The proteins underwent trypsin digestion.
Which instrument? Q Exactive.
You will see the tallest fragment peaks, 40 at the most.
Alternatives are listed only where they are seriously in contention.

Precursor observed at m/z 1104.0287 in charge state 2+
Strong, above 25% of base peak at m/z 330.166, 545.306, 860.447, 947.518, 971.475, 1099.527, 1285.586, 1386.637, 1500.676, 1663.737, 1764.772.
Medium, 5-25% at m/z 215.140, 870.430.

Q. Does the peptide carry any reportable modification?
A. No reportable modification.

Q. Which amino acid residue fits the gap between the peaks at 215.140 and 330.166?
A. Peak-to-peak difference 115.026; matches aspartate (D), residue mass 115.027.

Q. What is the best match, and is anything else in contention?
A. TLDITYNTGEGATGMHGAIER (prob. 99%)

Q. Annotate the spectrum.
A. 330.166 (b3), 1285.586 (y13), 1500.676 (y15), 1099.527 (y11), 1386.637 (y14), 1764.772 (y17), 1663.737 (y16), 545.306 (y5), 971.475 (y9), 870.430 (y8), 215.140 (b2)

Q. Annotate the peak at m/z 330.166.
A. m/z 330.166 is identified as b3, representing the first 3 residues (TLD), charge 1+.

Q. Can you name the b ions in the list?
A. b2 and b3.

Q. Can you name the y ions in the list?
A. y5, y8, y9, y11, y13, y14, y15, y16 and y17.